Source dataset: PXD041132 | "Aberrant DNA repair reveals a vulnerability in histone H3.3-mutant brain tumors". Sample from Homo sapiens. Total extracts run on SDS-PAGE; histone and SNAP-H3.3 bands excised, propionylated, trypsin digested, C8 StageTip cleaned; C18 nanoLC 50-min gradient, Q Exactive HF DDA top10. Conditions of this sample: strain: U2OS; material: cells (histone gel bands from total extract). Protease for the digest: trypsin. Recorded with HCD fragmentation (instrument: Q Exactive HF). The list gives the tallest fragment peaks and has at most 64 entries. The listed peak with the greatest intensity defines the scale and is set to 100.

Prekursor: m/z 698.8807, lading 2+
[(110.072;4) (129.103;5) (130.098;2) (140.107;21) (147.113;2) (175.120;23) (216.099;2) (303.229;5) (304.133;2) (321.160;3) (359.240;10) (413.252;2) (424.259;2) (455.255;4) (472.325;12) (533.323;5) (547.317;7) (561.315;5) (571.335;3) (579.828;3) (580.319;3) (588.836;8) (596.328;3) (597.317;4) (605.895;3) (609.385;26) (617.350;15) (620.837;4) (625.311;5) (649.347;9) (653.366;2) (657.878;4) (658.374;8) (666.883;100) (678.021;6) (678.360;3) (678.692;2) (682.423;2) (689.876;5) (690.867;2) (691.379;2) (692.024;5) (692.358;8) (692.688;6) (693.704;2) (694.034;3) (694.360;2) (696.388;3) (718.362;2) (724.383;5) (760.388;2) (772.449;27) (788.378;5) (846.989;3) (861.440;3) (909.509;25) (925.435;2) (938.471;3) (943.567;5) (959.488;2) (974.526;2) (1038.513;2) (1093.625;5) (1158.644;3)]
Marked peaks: Imm-H 110.072; a2+ 129.103; y1+ 175.120; b3+ 304.133; y2+ 359.240; b4-CH4SO+ 424.259; y6++ 455.255; y3+ 472.325; y7++ 547.317; b5-CH4SO+ 561.315; y8-CH4SO++ 588.836; a5+ 597.317; y4+ 609.385; y9-CH4SO++ 617.350; y8++ 620.837; b5+ 625.311; y9++ 649.347; prec-CH4SO++ 666.883; prec-H2O++ 689.876; b6-CH4SO+ 724.383; a6+ 760.388; y5+ 772.449; b6+ 788.378; b7-CH4SO+ 861.440; y6+ 909.509; b7+ 925.435; b8-CH4SO+ 974.526; b8+ 1038.513; y7+ 1093.625; b9-CH4SO+ 1158.644
Rank 1: VGM[Oxidation]K[Propionyl]HYHLK[Propionyl]R, probability 0.90
PTMs: oxidation on M3, propionylation on K4 and propionylation on K9
Chemical formula: C63H101N19O15S
Calculated monoisotopic mass: 1395.7445 Da
Matched intensity: 72%
Cleavages seen: 9 of 9
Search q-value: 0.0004